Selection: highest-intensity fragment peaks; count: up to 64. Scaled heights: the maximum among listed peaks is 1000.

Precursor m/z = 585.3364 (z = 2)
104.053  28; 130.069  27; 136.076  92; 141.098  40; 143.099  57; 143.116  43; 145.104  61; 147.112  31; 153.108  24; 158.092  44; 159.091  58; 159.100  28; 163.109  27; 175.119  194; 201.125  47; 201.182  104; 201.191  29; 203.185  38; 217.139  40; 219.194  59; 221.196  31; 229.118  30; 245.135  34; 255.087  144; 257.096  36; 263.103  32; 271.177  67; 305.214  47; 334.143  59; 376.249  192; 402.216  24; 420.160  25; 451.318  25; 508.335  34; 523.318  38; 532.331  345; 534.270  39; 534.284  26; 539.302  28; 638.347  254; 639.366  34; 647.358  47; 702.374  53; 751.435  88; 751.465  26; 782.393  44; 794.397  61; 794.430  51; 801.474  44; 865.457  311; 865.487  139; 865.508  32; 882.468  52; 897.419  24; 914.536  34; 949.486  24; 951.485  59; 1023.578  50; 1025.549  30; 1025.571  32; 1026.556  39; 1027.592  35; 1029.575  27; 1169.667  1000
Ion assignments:
* 175.119 = y1 +R
* 532.331 = y4 +LML
* 647.358 = y5 +D
* 794.430 = y6 +F
* 376.249 = b1 +[+304.2054]-A
* 523.318 = b2 +F
* 638.347 = b3 +D
* 751.435 = b4 +L
* 882.468 = b5 +M
* 158.092 = y1-NH3
* 271.177 = y2-NH3
* 402.216 = y3-NH3
* 1169.667 = prec
* 104.053 = imm(M)
* 305.214 = tag ion
Possible peptides:
1. [+304.2054]-AFDLMLR, probability 0.99
PTMs: an iTRAQ 8-plex tag on the N-terminus | Theoretical neutral mass: 1168.6581 Da | Explained intensity: 50% | Bond coverage: 6 of 6 | Neutral mass: 1168.658 Da | Order not shown by the fragments: none

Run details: Biological source: Arachis hypogaea. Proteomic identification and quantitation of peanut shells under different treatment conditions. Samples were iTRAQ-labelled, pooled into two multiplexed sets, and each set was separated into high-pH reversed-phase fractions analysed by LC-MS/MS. Sample conditions: run type: fraction series; material: shell; extract: high-pH reversed-phase peptide fraction; itraq channels: mixed treatment conditions. Protein cleavage by trypsin. Instrument of acquisition: TripleTOF 5600.